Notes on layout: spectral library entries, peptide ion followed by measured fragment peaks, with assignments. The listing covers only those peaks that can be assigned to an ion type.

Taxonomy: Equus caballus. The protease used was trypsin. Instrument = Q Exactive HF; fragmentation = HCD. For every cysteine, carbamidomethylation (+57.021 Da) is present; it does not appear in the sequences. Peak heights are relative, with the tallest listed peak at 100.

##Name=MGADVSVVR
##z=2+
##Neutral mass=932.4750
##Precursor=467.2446
ProductMz, RelativeIntensity, Ion
104.053, 56, immonium M
175.119, 20, y(1)
189.069, 28, b(2)
260.107, 8, b(3)
460.289, 32, y(4)
559.353, 30, y(5)
674.385, 29, y(6)
745.421, 25, y(7)
802.441, 100, y(8)
Posterior probability: 99%